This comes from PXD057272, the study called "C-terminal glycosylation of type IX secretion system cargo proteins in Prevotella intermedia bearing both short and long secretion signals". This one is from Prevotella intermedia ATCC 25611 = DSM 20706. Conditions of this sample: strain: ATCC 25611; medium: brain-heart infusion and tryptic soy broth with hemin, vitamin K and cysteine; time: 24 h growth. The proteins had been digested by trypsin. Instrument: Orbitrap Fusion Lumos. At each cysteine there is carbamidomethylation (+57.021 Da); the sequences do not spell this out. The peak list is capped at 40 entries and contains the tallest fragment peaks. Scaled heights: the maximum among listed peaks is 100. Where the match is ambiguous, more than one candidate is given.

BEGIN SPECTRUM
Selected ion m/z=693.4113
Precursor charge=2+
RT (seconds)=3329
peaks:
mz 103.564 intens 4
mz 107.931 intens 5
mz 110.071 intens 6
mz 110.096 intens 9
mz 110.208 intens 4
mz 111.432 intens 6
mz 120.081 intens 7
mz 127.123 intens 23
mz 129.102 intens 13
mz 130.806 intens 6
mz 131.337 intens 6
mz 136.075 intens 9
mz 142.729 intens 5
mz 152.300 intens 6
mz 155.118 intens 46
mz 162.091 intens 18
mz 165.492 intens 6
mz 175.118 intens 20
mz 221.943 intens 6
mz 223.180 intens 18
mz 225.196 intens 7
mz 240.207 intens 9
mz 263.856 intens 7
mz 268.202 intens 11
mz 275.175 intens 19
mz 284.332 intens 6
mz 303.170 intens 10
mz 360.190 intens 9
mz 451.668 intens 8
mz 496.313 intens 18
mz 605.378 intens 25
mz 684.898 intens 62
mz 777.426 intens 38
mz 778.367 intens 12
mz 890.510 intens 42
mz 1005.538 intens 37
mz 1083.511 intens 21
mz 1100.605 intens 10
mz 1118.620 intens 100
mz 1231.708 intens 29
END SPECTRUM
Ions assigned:
175.118 y1
605.378 y5
777.426 y7
890.510 y8
1005.538 y9
1118.620 y10
1231.708 y11
155.118 b1
268.202 b2
496.313 b4
1100.605 y10-H2O
127.123 a1
240.207 a2
684.898 precursor-NH3²⁺
120.081 immonium F
ID: [Delta:H(2)C(2)]-KLLDIGDFIGIR, very likely
Mods: an acetaldehyde adduct on the N-terminus
Precursor mass error: +0.2 ppm
Explained intensity: 68%
Bonds covered: 7 of 11
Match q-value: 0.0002
Protein match: Lysine--tRNA ligase (lysS, A0A2D3L5L2)
Location: 105-116
Taxon: Prevotella intermedia
Neutral mass: 1384.808 Da
Residues the ladder does not order: G6-D7, F8-I11